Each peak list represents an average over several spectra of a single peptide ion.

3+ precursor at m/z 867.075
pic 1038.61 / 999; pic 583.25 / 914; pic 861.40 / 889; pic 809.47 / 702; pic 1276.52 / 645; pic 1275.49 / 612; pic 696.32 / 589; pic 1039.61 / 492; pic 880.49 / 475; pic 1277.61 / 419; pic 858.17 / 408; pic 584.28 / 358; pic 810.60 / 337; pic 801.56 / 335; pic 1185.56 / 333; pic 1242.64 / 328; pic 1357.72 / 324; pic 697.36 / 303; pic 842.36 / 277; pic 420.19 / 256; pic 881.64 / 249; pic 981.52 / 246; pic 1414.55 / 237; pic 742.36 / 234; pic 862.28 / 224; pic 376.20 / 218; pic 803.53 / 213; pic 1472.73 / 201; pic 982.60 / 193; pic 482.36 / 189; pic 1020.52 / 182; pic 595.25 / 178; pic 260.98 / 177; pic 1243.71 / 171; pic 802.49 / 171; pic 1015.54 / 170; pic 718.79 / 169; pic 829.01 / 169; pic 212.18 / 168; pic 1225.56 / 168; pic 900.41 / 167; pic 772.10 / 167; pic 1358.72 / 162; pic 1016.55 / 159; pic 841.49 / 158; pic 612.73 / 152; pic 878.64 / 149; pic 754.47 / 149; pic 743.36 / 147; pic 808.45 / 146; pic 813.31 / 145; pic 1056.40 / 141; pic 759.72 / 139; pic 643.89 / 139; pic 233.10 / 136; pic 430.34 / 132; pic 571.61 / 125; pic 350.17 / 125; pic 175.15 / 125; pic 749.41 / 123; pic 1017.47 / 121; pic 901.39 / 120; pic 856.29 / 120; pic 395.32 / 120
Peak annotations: y1 (175.15), b3-18 (350.17), y4 (420.19), y5 (583.25), y5+i (584.28), b5 (595.25), b12-18^2 or y12-18^2 (612.73), y6 (696.32), y6+i (697.36), b6 (742.36), b6+i (743.36), y7 (809.47), y7+i (810.60), b7 (841.49), y17-18^2 (842.36), precursor-18^3 (861.40), y8 (880.49), y8+i (881.64), y9 (981.52), y9+i (982.60), y10-18 (1020.52), y10 (1038.61), y10+i (1039.61), b10 (1056.40), y11 (1185.56), b12-17 or y12-17 (1225.56), y12 (1242.64), y12+i (1243.71), y13 (1357.72), y13+i (1358.72), b14 (1414.55), y14 (1472.73)
Rank 1: ETHNLM[+15.9949]VGGTADN[+0.9840]GFGTALLYSGTR
Reliability: 0.99
Next best: none
Mods: oxidation on M6 and deamidation on N13 | Molecular formula: C110H171N31O40S | Theoretical neutral mass: 2598.2020 Da | Intensity explained: 62% | Bonds covered: 16 of 24 | Residues whose order the peaks leave open: E1-L5, G8-T10, S22-T24

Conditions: Sample species: Escherichia coli. These are HCD spectra. Expect fragment mass errors of up to 0.5 m/z.